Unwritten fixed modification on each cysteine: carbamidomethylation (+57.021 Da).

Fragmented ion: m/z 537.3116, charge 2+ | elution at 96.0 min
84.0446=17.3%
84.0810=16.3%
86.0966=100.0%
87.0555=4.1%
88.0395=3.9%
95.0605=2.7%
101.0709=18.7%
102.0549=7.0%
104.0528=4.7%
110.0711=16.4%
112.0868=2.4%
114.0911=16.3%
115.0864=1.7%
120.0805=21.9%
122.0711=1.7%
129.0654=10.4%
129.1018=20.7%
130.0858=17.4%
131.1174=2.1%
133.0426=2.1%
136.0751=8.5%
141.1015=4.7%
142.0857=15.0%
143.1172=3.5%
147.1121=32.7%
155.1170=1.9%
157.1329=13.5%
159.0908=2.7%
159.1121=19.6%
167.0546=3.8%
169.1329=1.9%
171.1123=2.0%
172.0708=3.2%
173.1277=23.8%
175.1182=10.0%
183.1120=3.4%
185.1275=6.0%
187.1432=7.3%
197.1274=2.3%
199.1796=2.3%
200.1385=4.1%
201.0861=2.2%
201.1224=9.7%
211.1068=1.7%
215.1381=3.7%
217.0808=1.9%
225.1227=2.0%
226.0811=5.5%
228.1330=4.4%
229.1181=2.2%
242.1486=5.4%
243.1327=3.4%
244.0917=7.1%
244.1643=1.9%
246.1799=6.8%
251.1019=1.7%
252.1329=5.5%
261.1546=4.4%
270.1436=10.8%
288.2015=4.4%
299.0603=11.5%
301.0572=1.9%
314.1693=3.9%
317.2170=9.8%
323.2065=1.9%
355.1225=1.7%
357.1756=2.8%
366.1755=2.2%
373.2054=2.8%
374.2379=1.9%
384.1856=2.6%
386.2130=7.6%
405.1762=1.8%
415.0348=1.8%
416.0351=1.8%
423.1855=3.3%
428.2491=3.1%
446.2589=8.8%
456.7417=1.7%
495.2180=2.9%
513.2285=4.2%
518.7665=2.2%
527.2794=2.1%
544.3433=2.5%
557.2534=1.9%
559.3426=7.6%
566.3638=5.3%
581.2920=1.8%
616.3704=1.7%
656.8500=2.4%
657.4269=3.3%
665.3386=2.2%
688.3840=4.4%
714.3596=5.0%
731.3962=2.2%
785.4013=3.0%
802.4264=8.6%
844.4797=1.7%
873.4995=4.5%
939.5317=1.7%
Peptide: SLTDLGLLNK 99%
Chemical formula: C47H84N12O16
Bonds covered: 6 of 9
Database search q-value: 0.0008
Neutral mass: 1072.609 Da
Order taken from the database: S1-L2, T3-D4, G6-L7
Fragment annotation: Imm-K-NH3 84.0810 | Imm-L/I 86.0966 | Imm-N 87.0555 | Imm-D 88.0395 | y1-H2O 129.1018 | y1-NH3 130.0858 | y1 147.1121 | a2 173.1277 | b2-H2O 183.1120 | b2 201.1224 | y2 261.1546 | y3 374.2379 | y8-H2O++ 428.2491 | y5 544.3433 | y6 657.4269 | y8 873.4995

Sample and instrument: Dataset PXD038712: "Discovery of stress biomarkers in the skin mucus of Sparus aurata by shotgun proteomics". The origin of the sample is Sparus aurata. The sample: material: skin mucus; treatment: hypoxia. Peptides were generated by digestion with trypsin. The mass spectrometer used for acquisition was Q Exactive.